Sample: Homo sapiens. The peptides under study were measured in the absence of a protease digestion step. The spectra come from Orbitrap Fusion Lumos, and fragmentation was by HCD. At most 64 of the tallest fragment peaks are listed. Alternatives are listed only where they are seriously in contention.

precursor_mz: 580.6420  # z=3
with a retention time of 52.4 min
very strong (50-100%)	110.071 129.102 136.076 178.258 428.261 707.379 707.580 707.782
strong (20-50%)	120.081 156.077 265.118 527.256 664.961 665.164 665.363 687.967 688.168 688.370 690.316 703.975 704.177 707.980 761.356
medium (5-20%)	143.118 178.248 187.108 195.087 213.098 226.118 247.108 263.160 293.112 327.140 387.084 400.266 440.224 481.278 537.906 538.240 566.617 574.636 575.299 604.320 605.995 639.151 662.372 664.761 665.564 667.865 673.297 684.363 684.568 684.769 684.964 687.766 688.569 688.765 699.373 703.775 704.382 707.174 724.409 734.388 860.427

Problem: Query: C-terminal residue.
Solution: Residue: histidine (H).

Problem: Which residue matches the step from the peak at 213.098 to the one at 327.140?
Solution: It works out to 114.042, which fits asparagine (N) (residue mass 114.043).

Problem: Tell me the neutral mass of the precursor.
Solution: Evaluating 3 × (m/z − 1.00728) gives 1738.904 Da.

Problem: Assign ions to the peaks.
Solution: y1 +H = 156.077; y2 +G = 213.098; y3 +N = 327.140; y4 +L = 440.224; y5 +S = 527.256; y6 +Y = 690.316; y7 +A = 761.356; y8 +V = 860.427; y12(2+) = 667.865; y13(2+) +L = 724.409; b2 +EY = 293.112; y2-H2O = 195.087; y6-NH3 = 673.297; b6-H2O = 734.388; b8-H2O(2+) = 481.278; a2 = 265.118; prec-H2O(3+) = 574.636; imm H = 110.071; imm F = 120.081; imm Y = 136.076

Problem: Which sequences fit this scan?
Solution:
1) EYLKAFKVAYSLNGH [99%]

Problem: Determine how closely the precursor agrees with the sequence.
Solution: Using the theoretical m/z of 580.6420, one obtains an error of 0.0 ppm.

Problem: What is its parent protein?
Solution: Lactadherin (MFGE8, Q08431), residues 153 to 167.